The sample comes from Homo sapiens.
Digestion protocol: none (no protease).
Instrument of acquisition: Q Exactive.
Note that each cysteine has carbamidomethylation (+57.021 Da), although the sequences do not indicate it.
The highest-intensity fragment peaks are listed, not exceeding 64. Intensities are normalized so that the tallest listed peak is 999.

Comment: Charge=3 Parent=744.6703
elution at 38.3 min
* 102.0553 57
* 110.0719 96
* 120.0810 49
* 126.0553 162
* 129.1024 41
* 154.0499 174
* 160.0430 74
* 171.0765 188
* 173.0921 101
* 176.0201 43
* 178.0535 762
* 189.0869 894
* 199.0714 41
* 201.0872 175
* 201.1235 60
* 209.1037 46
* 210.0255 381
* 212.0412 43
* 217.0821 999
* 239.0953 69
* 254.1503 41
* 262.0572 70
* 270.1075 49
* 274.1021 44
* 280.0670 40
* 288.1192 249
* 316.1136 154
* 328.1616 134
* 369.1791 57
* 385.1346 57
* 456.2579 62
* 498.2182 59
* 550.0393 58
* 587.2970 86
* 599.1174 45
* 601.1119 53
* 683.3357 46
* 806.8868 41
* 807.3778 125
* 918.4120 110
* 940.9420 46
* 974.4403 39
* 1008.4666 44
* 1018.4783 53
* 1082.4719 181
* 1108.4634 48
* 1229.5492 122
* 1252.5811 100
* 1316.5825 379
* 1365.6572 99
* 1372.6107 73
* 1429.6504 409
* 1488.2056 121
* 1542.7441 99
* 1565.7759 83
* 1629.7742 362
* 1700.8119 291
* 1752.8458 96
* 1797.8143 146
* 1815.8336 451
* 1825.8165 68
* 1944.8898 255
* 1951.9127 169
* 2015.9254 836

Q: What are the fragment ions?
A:
* 328.1616 = y3
* 456.2579 = y4
* 587.2970 = y5
* 807.3778 = y7
* 1082.4719 = y9
* 1229.5492 = y10
* 1316.5825 = y11
* 1429.6504 = y12
* 1542.7441 = y13
* 1629.7742 = y14
* 1700.8119 = y15
* 1815.8336 = y16
* 1944.8898 = y17
* 2015.9254 = y18
* 1008.4666 = y18²⁺
* 217.0821 = b2
* 288.1192 = b3
* 102.0553 = y1-H2O
* 173.0921 = y2-H2O
* 918.4120 = y8-NH3
* 1018.4783 = y9-CH4SO
* 1252.5811 = y11-CH4SO
* 1365.6572 = y12-CH4SO
* 1565.7759 = y14-CH4SO
* 806.8868 = y14-NH3²⁺
* 1797.8143 = y16-H2O
* 1951.9127 = y18-CH4SO
* 199.0714 = b2-H2O
* 270.1075 = b3-H2O
* 189.0869 = a2
* 201.0872 = internal-EA
* 201.1235 = internal-SL
* 209.1037 = internal-HA
* 274.1021 = internal-DAS
* 316.1136 = internal-AED
* 110.0719 = imm. H
* 120.0810 = imm. F

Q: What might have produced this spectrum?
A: SEAEDASLLSFM[+15.9949]QGYMKHAT 99%

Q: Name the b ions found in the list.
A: b2 and b3.